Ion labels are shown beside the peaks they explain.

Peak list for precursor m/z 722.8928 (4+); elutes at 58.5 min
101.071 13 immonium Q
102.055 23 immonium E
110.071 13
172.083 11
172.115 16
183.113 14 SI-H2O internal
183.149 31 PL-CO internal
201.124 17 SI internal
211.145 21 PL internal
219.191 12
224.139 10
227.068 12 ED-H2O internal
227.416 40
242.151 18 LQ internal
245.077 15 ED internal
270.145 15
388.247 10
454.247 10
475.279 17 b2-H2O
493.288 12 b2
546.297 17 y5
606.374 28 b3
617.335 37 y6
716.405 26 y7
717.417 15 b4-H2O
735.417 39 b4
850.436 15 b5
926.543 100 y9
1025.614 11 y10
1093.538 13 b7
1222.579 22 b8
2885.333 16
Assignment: [+304.2054]-TSIEDQDELSSLLQVPLVAGTVNR (fairly confident)
Formula: C117[13C]7H210N33[15N]O44
Calculated mass: 2887.5445 Da
Precursor error: -0.8 ppm
Intensity explained: 77%
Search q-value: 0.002
Protein: Eukaryotic translation initiation factor 6 (EIF6, A0A452E7Q2)
Position in protein: 165-188

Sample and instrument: The sample comes from Capra hircus. Digestion: trypsin. The experiment used Q Exactive HF as its mass spectrometer.